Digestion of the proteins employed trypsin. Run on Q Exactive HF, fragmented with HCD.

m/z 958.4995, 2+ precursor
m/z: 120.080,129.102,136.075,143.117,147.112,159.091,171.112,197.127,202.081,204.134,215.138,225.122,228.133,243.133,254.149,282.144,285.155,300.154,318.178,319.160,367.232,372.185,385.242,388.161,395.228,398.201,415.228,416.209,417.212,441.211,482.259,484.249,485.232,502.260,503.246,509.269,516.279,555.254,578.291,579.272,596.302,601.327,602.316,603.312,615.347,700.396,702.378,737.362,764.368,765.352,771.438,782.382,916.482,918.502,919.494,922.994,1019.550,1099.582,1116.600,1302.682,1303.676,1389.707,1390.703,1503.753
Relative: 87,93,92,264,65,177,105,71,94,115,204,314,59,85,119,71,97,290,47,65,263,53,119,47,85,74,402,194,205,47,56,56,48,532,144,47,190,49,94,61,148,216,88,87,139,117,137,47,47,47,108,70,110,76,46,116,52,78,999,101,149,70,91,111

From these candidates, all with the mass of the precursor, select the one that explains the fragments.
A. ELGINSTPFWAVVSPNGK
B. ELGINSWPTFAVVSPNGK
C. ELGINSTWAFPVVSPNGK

B, namely ELGINSWPTFAVVSPNGK. b and y ions that find a matching peak: 13 for A, 16 for B and 12 for C.

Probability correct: 0.99
Identified fragments:
147.11 y1
204.13 y2
318.18 y3
415.23 y4
502.26 y5
601.33 y6
700.40 y7
771.44 y8
918.50 y9
1019.55 y10
1116.60 y11
1302.68 y12
1389.71 y13
1503.75 y14
243.13 b2
300.15 b3
129.10 y1-H2O
398.20 y4-NH3
484.25 y5-H2O
485.23 y5-NH3
1099.58 y11-NH3
225.12 b2-H2O
282.14 b3-H2O
395.23 b4-H2O
509.27 b5-H2O
596.30 b6-H2O
782.38 b7-H2O
215.14 a2
143.12 LG-CO internal
171.11 LG internal
202.08 NS internal
228.13 IN internal
285.16 GIN internal
372.19 GINS internal
388.16 NSW internal
417.21 PTFA internal
516.28 PTFAV internal
615.35 PTFAVV internal
120.08 imm. F
159.09 imm. W
1303.68 y12 isotope
1390.70 y13 isotope